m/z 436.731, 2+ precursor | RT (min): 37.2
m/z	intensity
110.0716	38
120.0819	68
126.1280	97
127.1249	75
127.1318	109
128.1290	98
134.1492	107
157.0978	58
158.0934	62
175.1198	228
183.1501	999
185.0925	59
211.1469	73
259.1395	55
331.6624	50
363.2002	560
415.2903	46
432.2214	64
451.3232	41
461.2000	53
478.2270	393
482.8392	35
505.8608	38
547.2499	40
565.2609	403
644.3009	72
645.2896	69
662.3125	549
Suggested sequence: PIPSDSTR (firm, 99%)
PTMs: none
Molecular formula: C36H61N11O14
Monoisotopic mass: 871.4399 Da
Share of listed intensity explained: 82%
Cleavages seen: 5 of 7
Species: Mus musculus
Observed mass: 871.447 Da
Residues the ladder does not order: P1-I2, S6-T7
Matched peaks: [(157.0978, "internal-PS-CO"), (158.0934, "y1-NH3"), (175.1198, "y1"), (183.1501, "a2"), (185.0925, "internal-PS"), (211.1469, "b2"), (259.1395, "y2-NH3"), (331.6624, "y6²⁺"), (363.2002, "y3"), (461.2000, "y4-NH3"), (478.2270, "y4"), (547.2499, "y5-H2O"), (565.2609, "y5"), (644.3009, "y6-H2O"), (645.2896, "y6-NH3"), (662.3125, "y6")]

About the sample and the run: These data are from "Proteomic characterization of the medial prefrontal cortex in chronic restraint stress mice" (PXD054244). Sample origin: Mus musculus. The sample: material: medial prefrontal cortex. The sample was digested using trypsin. Mass spectrometer: Orbitrap Fusion Lumos.